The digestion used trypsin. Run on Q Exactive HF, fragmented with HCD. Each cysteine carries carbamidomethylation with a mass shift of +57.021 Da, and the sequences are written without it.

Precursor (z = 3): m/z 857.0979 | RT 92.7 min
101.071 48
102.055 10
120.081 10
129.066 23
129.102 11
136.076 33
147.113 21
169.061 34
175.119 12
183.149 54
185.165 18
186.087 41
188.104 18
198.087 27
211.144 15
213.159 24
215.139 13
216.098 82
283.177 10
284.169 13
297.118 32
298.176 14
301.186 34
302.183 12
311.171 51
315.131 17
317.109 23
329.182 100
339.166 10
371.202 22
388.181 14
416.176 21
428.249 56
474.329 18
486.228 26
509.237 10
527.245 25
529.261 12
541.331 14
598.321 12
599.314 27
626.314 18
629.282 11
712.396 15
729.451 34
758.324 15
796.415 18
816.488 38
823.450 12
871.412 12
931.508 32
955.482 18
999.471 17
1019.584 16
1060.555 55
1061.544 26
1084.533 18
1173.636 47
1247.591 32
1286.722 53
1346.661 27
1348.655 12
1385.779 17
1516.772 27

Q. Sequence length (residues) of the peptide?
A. 24 residues long.

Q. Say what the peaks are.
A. 147.113 = y1 +K | 284.169 = y2 +H | 371.202 = y3 +S | 486.228 = y4 +D | 599.314 = y5 +I | 712.396 = y6 +L | 955.482 = y8 +NE | 1084.533 = y9 +E | 1247.591 = y10 +Y | 1346.661 = y11 +V | 1516.772 = y13 +GI | 315.131 = b3 +EGQ | 129.102 = y1-H2O | 169.061 = b2-H2O | 297.118 = b3-H2O | 102.055 = a1 | 298.176 = internal PIS | 317.109 = internal SGGD | 527.245 = internal PISGGD | 101.071 = imm Q | 136.076 = imm Y

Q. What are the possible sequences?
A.
1. EGQPISGGDVIGIVYENELIDSHK | confident, 99%
Likely also present: NTLVLLEDSPSATLLK (2+, m/z 857.49): 216.098 = b2 | 329.182 = b3 | 428.249 = b4 | 474.329 = y4 | 541.331 = b5 | 729.451 = y7 | 931.508 = y9 | 1060.555 = y10 | 1173.636 = y11 | 1286.722 = y12 | 1385.779 = y13